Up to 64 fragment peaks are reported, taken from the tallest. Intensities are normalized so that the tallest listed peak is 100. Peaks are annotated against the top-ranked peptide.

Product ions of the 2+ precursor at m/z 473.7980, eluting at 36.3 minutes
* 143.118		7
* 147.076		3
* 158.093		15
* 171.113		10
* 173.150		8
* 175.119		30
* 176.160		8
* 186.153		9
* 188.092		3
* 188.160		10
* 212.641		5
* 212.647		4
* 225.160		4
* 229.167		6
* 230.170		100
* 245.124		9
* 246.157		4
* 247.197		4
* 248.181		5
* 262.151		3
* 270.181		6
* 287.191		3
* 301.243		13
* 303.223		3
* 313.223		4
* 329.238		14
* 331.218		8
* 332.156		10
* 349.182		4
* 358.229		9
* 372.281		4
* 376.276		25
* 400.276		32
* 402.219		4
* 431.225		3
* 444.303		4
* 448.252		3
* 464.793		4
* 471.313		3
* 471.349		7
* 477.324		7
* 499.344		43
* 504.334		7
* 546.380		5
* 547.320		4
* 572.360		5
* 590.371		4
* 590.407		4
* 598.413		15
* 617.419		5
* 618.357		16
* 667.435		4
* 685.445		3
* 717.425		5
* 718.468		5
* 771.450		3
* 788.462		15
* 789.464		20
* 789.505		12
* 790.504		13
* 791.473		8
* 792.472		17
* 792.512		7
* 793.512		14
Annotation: y1 at 175.12 | y2 at 262.15 | y3 at 349.18 | y4 at 448.25 | y5 at 547.32 | y6 at 618.36 | b1 at 329.24 | b2 at 400.28 | b3 at 499.34 | b4 at 598.41 | b5 at 685.45 | y1-NH3 at 158.09 | y2-NH3 at 245.12 | y3-NH3 at 332.16 | y4-NH3 at 431.23 | b5-H2O at 667.44 | a1 at 301.24 | a2 at 372.28 | a3 at 471.35 | precursor-H2O^2 at 464.79 | int(AVV) at 270.18 | tag ion at 230.17
Match: (tmt)-VAVVSSR
Probability: 0.99
Modified residues: a TMT 6/10/11-plex tag on the N-terminus; Molecular formula: C38[13C]4H76N11[15N]O12; Share of listed intensity explained: 53%; Cleavages seen: 6 of 6; Observed mass: 945.581 Da; Residues whose order the peaks leave open: none

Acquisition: This one is from Mus musculus. Cleavage enzyme: trypsin. Acquired on Q Exactive HF.